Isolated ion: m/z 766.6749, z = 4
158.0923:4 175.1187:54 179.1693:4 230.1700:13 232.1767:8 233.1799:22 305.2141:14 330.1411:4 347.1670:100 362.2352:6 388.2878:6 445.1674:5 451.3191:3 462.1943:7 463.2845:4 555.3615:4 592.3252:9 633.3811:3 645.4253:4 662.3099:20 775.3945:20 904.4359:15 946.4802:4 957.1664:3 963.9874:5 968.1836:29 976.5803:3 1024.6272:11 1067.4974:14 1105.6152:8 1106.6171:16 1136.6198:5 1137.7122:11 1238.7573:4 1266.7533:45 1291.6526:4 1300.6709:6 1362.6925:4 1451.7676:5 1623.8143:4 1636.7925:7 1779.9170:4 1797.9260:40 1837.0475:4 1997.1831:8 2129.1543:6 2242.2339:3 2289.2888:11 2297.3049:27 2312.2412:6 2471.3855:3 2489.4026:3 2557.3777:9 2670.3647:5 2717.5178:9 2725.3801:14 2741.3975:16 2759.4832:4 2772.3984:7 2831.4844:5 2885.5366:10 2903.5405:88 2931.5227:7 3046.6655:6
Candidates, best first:
* [TMTpro]-GTEK[TMTpro]LEPSNK[TMTpro]YEISIDGDR [secure]
Mods: a TMTpro tag on the N-terminus, a TMTpro tag on K4 and a TMTpro tag on K10
Chemical formula: C115[13C]21H222N28[15N]6O44
Calculated mass: 3062.6706 Da
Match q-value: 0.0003
Source protein: Titin (Ttn, A2ASS6)
Residues: 9581-9599
Neutral mass: 3062.670 Da
What each peak is: y1-NH3 = 158.0923, y1 = 175.1187, tag ion = 305.2141, y3-NH3 = 330.1411, y3 = 347.1670, b1 = 362.2352, y4-NH3 = 445.1674, y4 = 462.1943, b2 = 463.2845, b3 = 592.3252, y6 = 662.3099, y7 = 775.3945, y8 = 904.4359, y14^2 = 963.9874, b4 = 1024.6272, y9 = 1067.4974, b5 = 1137.7122, a6 = 1238.7573, b6 = 1266.7533, y13-H2O = 1779.9170, y13 = 1797.9260, b10 = 1997.1831, b12 = 2289.2888, b14-H2O = 2471.3855, b14 = 2489.4026, b16 = 2717.5178

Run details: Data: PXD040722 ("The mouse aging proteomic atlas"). Source species: Mus musculus. Sample details: strain: C57BL/6J; genotype: wild type; mixed in run: ages 6, 15, 24 and 30 months. Proteolysis: trypsin. Instrument for these spectra: Orbitrap Fusion Lumos.